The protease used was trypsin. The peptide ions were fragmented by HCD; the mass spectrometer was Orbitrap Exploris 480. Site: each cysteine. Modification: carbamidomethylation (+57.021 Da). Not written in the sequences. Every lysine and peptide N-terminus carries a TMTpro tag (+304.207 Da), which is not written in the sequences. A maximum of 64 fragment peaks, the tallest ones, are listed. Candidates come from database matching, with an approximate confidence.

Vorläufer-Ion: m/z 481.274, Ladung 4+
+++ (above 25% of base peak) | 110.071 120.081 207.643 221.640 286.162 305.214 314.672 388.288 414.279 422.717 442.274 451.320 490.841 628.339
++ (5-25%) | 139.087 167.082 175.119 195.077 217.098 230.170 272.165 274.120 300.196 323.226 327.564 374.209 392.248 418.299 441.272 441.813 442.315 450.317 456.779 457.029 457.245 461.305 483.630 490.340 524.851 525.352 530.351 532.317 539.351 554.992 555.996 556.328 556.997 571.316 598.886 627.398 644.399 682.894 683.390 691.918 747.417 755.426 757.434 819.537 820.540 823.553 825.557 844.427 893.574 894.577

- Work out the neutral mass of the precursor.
  It is 1921.067 Da, since (m/z − 1.00728) × 4 gives that value.

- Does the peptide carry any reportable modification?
  Yes - phosphorylation on S5.

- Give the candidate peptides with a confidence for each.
  HEGFS[+79.9663]PKK
ID confidence: 99%

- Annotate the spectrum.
  110.07 → imm(H)
120.08 → imm(F)
221.64 → b1^2+
286.16 → b2^2+
305.21 → whole tag
314.67 → b3^2+
327.56 → y3^3+
414.28 → a1
422.72 → b5-H3PO4^2+
442.27 → b1
442.32 → y2^2+
451.32 → y1
456.78 → precursor-H3PO4^4+
457.03 → precursor-H3PO4^4+ isotope
490.84 → y3^2+
525.35 → y4-H3PO4^2+
571.32 → b2
598.89 → y5-H3PO4^2+
627.40 → y6-H3PO4^2+
628.34 → b3
691.92 → y7-H3PO4^2+
844.43 → b5-H3PO4